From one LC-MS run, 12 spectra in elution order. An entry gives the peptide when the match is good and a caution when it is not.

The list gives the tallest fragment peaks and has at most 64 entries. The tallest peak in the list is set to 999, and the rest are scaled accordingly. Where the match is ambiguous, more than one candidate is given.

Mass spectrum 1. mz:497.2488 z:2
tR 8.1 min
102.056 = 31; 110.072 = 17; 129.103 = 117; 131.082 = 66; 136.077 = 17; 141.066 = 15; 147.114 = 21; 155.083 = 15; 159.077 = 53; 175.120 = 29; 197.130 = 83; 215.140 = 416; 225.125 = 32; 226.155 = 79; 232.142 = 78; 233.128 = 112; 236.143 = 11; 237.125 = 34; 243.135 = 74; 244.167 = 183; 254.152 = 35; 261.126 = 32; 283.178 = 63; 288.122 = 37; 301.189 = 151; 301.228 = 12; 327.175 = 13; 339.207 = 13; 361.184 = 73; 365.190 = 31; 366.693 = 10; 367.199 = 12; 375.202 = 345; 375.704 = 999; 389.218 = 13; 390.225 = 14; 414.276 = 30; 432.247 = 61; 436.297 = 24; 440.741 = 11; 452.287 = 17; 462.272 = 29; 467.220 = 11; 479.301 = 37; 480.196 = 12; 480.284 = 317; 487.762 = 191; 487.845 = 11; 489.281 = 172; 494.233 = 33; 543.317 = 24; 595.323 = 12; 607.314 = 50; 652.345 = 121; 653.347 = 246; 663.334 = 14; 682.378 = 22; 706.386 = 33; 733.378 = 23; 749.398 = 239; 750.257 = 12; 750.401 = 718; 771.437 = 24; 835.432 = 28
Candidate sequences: {"SAEVIEAM[+15.9949]K": "strong, 90%"}
Theoretical neutral mass: 992.4848 Da; Matched intensity: 12%; Order not shown by the fragments: S1-A2, A7-M8
Ions assigned: 147.114 y1+, 365.190 y3+, 494.233 y4+, 607.314 y5+, 706.386 y6+, 835.432 y7+, 159.077 b2+, 288.122 b3+, 129.103 y1-H2O+, 301.189 y3-CH4SO+, 543.317 y5-CH4SO+, 141.066 b2-H2O+, 131.082 a2+, 102.056 immonium E
Apparently also in the isolation window: ELPYKEGR (2+), giving 175.120 y1+, 232.142 y2+, 243.135 b2+, 361.184 y3+, 489.281 y4+, 652.345 y5+, 749.398 y6+

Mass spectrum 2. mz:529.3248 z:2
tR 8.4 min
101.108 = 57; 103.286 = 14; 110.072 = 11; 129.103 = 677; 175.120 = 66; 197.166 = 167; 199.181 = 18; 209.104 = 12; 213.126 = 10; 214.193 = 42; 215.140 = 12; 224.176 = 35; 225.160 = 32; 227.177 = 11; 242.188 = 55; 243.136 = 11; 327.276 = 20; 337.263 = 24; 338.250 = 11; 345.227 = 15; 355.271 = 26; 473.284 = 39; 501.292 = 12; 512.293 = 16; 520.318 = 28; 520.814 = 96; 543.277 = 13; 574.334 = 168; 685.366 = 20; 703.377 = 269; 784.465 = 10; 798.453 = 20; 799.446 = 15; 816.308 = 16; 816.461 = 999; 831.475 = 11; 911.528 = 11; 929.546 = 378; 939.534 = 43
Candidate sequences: {"KILETQAVR": "very strong, 99%"}
Theoretical neutral mass: 1056.6291 Da; Matched intensity: 71%; Order not shown by the fragments: none
Ions assigned: 175.120 y1+, 345.227 y3+, 473.284 y4+, 574.334 y5+, 703.377 y6+, 816.461 y7+, 929.546 y8+, 242.188 b2+, 355.271 b3+, 784.465 b7+, 685.366 y6-H2O+, 798.453 y7-H2O+, 911.528 y8-H2O+, 224.176 b2-H2O+, 225.160 b2-NH3+, 337.263 b3-H2O+, 101.108 a1+, 214.193 a2+, 327.276 a3+, 520.318 prec-H2O++, 520.814 prec-NH3++, 199.181 internal-IL-CO, 215.140 internal-LE-CO, 227.177 internal-IL, 243.136 internal-LE

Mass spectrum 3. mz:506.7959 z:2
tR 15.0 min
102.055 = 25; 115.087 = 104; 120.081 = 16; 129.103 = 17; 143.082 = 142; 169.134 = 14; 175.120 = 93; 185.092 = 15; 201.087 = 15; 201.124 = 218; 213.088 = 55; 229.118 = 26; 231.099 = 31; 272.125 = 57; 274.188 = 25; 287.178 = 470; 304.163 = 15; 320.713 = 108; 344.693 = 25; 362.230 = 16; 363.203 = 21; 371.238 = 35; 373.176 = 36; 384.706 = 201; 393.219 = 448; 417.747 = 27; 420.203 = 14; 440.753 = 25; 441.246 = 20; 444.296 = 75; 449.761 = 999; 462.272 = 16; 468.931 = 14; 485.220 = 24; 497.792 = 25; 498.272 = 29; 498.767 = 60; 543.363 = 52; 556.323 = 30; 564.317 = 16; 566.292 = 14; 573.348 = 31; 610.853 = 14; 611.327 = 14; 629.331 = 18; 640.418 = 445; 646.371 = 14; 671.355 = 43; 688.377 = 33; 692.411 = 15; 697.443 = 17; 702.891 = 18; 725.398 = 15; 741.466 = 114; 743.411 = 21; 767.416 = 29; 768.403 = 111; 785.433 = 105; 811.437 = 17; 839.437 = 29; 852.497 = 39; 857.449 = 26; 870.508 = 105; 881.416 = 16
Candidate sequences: {"AAETPVGIVR": "very strong, 99%"}
Theoretical neutral mass: 1011.5713 Da; Matched intensity: 31%; Order not shown by the fragments: G7-I8
Ions assigned: 175.120 y1+, 274.188 y2+, 444.296 y4+, 543.363 y5+, 640.418 y6+, 320.713 y6++, 741.466 y7+, 371.238 y7++, 870.508 y8+, 143.082 b2+, 272.125 b3+, 373.176 b4+, 362.230 y7-H2O++, 852.497 y8-H2O+, 462.272 y9-H2O++, 115.087 a2+, 497.792 prec-H2O++, 102.055 immonium E

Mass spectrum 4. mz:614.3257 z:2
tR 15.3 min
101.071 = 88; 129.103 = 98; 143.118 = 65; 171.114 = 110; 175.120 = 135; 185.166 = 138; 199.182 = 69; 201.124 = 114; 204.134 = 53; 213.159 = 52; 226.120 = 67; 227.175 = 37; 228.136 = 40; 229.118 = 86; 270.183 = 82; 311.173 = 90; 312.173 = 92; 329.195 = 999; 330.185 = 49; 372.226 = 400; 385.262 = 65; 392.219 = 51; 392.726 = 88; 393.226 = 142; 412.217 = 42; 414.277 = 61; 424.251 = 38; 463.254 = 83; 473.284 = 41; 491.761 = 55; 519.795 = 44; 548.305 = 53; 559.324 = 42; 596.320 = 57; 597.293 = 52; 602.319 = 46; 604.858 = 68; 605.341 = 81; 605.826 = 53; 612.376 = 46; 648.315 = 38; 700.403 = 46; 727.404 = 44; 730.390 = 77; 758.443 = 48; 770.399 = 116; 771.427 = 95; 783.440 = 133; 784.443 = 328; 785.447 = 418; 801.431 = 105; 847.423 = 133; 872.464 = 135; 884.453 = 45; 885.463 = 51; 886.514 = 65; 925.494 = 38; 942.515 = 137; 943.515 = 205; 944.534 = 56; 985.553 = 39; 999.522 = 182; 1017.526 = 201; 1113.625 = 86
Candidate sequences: {"VEGNTDNLPIR": "strong, 90%"}
Theoretical neutral mass: 1226.6255 Da; Matched intensity: 12%; Order not shown by the fragments: V1-E2, N4-T5, N7-L8, P9-I10
Ions assigned: 175.120 y1+, 385.262 y3+, 612.376 y5+, 727.404 y6+, 942.515 y8+, 999.522 y9+, 229.118 b2+, 201.124 a2+

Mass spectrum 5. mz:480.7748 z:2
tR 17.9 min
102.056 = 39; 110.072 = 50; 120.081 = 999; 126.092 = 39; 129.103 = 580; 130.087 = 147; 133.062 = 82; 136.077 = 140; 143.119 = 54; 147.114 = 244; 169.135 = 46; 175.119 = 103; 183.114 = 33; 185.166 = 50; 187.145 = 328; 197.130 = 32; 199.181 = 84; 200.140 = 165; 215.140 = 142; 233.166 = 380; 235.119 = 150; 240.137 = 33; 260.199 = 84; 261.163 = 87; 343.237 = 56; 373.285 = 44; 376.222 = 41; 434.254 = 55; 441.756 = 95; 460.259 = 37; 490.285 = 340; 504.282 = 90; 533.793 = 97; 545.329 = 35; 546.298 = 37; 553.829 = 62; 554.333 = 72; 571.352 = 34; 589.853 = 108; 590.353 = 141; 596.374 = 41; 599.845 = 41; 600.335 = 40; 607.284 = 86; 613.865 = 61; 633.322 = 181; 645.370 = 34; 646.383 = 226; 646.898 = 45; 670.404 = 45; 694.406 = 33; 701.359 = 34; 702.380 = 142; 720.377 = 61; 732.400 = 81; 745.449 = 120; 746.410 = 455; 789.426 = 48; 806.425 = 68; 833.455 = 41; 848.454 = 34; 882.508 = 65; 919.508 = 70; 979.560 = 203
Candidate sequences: {"TLLEETVR": "very strong, 98%"}
Theoretical neutral mass: 959.5288 Da; Matched intensity: 18%; Order not shown by the fragments: T1-L2, E5-V7
Ions assigned: 175.119 y1+, 504.282 y4+, 633.322 y5+, 746.410 y6+, 215.140 b2+, 197.130 b2-H2O+, 187.145 a2+, 102.056 immonium E
Apparently also in the isolation window: VKGAYLSETLSAAK (3+), giving 147.114 y1+, 376.222 y4+, 590.353 y6+, 806.425 y8+, 848.454 b8+

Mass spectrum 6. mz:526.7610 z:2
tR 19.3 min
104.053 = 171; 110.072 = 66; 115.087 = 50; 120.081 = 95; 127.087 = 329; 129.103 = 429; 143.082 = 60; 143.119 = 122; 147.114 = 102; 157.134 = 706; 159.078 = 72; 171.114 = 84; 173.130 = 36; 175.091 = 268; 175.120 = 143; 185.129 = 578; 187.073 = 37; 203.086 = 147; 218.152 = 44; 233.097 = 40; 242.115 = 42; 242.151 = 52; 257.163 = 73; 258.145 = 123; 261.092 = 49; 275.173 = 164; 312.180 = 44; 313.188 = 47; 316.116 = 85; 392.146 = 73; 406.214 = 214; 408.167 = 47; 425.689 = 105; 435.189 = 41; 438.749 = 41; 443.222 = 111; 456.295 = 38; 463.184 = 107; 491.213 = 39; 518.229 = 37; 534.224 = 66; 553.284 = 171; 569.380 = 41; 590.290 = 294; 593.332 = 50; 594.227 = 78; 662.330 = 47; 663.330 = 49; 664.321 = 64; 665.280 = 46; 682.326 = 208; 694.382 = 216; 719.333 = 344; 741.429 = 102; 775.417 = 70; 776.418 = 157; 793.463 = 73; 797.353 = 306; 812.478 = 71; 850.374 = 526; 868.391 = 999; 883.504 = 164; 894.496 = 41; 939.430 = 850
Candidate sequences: {"IAADEFMQK": "very strong, 99%"}
Theoretical neutral mass: 1051.5008 Da; Matched intensity: 63%; Order not shown by the fragments: none
Ions assigned: 147.114 y1+, 275.173 y2+, 406.214 y3+, 553.284 y4+, 682.326 y5+, 797.353 y6+, 868.391 y7+, 939.430 y8+, 185.129 b2+, 129.103 y1-H2O+, 257.163 y2-H2O+, 258.145 y2-NH3+, 664.321 y5-H2O+, 850.374 y7-H2O+, 425.689 y7-H2O++, 157.134 a2+, 115.087 internal-AA-CO, 143.082 internal-AA, 159.078 internal-AD-CO, 187.073 internal-AD, 316.116 internal-ADE, 392.146 internal-DEF, 463.184 internal-ADEF, 104.053 immonium M, 120.081 immonium F
Apparently also in the isolation window: AVAAGDILAPR (2+), giving 171.114 b2+, 175.120 y1+, 242.151 b3+, 313.188 b4+, 456.295 y4+, 569.380 y5+, 741.429 y7+, 883.504 y9+

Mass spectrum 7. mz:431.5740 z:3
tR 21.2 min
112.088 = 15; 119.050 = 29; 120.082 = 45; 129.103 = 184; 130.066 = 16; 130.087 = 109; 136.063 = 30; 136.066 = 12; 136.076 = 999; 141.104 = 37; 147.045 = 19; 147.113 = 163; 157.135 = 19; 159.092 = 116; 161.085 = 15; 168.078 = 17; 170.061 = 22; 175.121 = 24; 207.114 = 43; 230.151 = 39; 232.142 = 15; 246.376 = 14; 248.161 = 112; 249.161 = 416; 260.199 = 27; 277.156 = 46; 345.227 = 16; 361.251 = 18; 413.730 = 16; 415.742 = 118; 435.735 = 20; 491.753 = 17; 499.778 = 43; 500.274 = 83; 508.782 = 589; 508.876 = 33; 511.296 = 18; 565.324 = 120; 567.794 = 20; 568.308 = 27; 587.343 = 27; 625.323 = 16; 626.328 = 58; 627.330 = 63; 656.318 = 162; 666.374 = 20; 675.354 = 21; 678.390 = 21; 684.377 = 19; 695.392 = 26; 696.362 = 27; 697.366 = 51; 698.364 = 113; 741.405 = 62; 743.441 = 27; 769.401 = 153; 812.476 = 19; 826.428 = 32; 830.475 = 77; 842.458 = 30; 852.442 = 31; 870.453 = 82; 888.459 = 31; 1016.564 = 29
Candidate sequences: {"YIWSRPEITK": "very strong, 99%"}
Theoretical neutral mass: 1291.6925 Da; Matched intensity: 67%; Order not shown by the fragments: P6-I8
Ions assigned: 147.113 y1+, 248.161 y2+, 587.343 y5+, 743.441 y6+, 830.475 y7+, 415.742 y7++, 1016.564 y8+, 508.782 y8++, 565.324 y9++, 277.156 b2+, 129.103 y1-H2O+, 130.087 y1-NH3+, 230.151 y2-H2O+, 499.778 y8-H2O++, 500.274 y8-NH3++, 249.161 a2+, 112.088 immonium R-NH3, 136.076 immonium Y, 159.092 immonium W

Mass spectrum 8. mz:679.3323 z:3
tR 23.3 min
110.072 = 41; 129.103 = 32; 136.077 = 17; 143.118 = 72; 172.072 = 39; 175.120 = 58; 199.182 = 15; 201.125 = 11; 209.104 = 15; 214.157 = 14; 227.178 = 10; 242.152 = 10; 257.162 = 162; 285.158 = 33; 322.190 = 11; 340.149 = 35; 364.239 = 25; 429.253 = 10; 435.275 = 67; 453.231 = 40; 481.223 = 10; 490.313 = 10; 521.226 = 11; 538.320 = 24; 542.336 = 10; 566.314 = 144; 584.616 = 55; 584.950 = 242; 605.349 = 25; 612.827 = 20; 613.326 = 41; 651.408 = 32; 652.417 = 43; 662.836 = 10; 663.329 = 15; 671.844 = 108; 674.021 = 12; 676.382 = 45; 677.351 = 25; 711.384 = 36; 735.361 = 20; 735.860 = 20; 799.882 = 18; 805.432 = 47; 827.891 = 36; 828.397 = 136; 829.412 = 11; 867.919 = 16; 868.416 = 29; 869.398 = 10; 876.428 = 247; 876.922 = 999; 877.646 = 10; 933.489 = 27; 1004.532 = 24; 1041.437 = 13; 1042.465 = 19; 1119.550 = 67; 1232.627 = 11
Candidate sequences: {"GGGIPGEDEERVEPYYIR": "strong, 90%"}
Theoretical neutral mass: 2034.9647 Da; Matched intensity: 21%; Order not shown by the fragments: G6-D8, E10-E13, P14-I17
Ions assigned: 175.120 y1+, 711.384 y5+, 612.827 y9++, 677.351 y10++, 827.891 y13++, 876.428 y14++, 172.072 b3+, 285.158 b4+, 867.919 y14-NH3++, 257.162 a4+, 136.077 immonium Y, 868.416 y14-NH3++ iso1

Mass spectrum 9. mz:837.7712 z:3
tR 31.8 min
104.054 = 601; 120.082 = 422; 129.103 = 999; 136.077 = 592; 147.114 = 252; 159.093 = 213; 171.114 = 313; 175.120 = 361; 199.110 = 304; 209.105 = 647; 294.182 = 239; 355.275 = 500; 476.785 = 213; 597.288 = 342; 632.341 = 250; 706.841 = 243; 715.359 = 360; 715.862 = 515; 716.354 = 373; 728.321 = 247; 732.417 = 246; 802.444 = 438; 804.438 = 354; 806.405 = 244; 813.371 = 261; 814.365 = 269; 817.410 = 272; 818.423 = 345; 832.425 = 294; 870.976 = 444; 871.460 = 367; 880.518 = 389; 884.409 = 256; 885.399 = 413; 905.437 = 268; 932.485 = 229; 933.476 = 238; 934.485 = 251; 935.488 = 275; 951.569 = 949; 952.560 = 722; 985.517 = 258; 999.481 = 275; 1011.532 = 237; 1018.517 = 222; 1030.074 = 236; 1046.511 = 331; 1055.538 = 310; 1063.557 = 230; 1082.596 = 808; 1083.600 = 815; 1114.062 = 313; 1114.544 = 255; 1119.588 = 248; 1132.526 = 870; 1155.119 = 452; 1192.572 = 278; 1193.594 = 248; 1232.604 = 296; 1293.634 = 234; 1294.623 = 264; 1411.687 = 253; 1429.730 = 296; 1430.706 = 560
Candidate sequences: {"KIIPDLAEAMPTVSNNGTTYTFK": "strong, 90%"}
Theoretical neutral mass: 2510.2727 Da; Matched intensity: 42%; Order not shown by the fragments: K1-I3, P4-E8, P11-V13, S14-N16, G17-T21
Ions assigned: 147.114 y1+, 294.182 y2+, 817.410 y7+, 1132.526 y10+, 1429.730 y13+, 715.359 y13++, 355.275 b3+, 880.518 b8+, 951.569 b9+, 1082.596 b10+, 129.103 y1-H2O+, 1411.687 y13-H2O+, 706.841 y13-NH3++, 632.341 b12-NH3++, 597.288 internal-PDLAEA, 104.054 immonium M, 120.082 immonium F, 136.077 immonium Y, 715.862 y13++ iso1, 1083.600 b10+ iso1

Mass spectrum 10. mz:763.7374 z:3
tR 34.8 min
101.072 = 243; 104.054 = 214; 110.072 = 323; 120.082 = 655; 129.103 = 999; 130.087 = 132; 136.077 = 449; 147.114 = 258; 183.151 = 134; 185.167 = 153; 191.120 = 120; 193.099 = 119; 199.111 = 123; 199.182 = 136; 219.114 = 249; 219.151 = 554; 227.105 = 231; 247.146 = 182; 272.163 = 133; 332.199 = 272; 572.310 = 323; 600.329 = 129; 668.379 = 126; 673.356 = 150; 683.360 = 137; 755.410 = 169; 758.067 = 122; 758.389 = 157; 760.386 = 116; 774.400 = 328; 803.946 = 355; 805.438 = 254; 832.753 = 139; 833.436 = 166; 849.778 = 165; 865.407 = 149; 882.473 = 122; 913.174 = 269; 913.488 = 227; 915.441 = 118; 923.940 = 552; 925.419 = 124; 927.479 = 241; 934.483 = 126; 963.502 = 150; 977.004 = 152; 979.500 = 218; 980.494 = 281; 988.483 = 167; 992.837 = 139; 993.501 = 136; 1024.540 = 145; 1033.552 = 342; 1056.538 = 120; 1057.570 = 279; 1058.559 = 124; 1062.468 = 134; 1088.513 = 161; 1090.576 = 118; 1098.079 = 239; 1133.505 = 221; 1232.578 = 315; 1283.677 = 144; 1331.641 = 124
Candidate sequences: {"FVGTDYPLLDESSVHLLAAGGK": "moderate, 75%"}
Ions assigned: 147.114 y1+, 332.199 y4+, 1283.677 y13+, 755.410 y15++, 803.946 y16++, 993.501 y19++, 247.146 b2+, 979.500 b18++, 129.103 y1-H2O+, 130.087 y1-NH3+, 934.483 y18-NH3++, 1232.578 b11-H2O+, 219.151 a2+, 758.067 prec-NH3+++, 110.072 immonium H, 120.082 immonium F, 136.077 immonium Y
Apparently also in the isolation window: TGLAEMLKGGVIMDVTTPEQAK (3+), giving 272.163 b3+, 572.310 y5+, 673.356 y6+, 774.400 y7+

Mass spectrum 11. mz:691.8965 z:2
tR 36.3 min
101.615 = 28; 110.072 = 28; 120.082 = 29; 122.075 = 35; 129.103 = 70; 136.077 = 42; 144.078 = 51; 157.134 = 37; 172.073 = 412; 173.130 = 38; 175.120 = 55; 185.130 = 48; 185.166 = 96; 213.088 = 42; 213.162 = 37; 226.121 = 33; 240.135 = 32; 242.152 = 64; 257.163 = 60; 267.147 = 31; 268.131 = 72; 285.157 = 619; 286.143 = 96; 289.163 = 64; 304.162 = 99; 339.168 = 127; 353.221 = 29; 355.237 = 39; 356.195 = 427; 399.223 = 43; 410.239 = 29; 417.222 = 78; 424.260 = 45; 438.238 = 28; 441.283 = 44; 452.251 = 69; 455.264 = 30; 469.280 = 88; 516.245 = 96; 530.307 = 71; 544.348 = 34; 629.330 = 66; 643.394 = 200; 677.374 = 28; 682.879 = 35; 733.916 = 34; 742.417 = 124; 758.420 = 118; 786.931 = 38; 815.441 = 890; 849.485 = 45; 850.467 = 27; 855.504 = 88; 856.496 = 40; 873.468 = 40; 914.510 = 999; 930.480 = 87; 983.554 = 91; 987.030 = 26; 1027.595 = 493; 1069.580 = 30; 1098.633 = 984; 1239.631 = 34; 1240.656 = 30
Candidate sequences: {"NGIAIVGDLLQGGR": "very strong, 99%"}
Theoretical neutral mass: 1381.7678 Da; Matched intensity: 79%; Order not shown by the fragments: N1-G2
Ions assigned: 175.120 y1+, 289.163 y3+, 417.222 y4+, 530.307 y5+, 643.394 y6+, 758.420 y7+, 815.441 y8+, 914.510 y9+, 1027.595 y10+, 1098.633 y11+, 172.073 b2+, 285.157 b3+, 356.195 b4+, 469.280 b5+, 399.223 y8-H2O++, 267.147 b3-H2O+, 268.131 b3-NH3+, 339.168 b4-NH3+, 452.251 b5-NH3+, 144.078 a2+, 257.163 a3+, 441.283 a5+, 157.134 internal-IA-CO, 185.130 internal-IA, 185.166 internal-IV-CO, 213.162 internal-IV, 242.152 internal-LQ, 355.237 internal-LLQ
Apparently also in the isolation window: ADVIQILLPDER (2+), giving 286.143 b3+, 304.162 y2+, 516.245 y4+, 629.330 y5+, 742.417 y6+, 983.554 y8+

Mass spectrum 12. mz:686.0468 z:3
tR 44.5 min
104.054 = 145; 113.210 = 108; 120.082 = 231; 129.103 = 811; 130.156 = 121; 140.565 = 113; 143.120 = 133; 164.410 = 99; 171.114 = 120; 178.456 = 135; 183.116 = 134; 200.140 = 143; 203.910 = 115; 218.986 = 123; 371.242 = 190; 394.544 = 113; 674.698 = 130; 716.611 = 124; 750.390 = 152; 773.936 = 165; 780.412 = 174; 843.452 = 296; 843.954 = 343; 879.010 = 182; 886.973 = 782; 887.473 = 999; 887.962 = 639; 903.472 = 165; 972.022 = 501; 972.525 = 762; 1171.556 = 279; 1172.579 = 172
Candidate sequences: {"IGISSVEELFRDIPEPVR": "strong, 90%"}
Theoretical neutral mass: 2055.1001 Da; Matched intensity: 52%; Order not shown by the fragments: S4-V6, E7-E15, P16-R18
Ions assigned: 371.242 y3+, 750.390 y12++, 886.973 y15++, 972.022 y17++, 171.114 b2+, 843.452 b15++, 143.120 a2+, 120.082 immonium F, 843.954 b15++ iso1, 887.473 y15++ iso1, 972.525 y17++ iso1

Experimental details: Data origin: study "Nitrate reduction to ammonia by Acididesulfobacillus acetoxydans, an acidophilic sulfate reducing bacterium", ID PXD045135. Sample species: Acididesulfobacillus acetoxydans. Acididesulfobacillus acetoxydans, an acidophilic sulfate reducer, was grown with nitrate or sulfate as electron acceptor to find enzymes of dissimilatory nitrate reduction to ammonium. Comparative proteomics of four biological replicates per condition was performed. Experimental condition: strain: DSM 29876; material: cells; medium: anoxic basal medium with glycerol and yeast extract; time: mid-exponential phase; treatment: nitrate as electron acceptor (20 mM nitrate). The proteins were cleaved with trypsin. Instrument: Orbitrap Exploris 480 (fragmentation by HCD).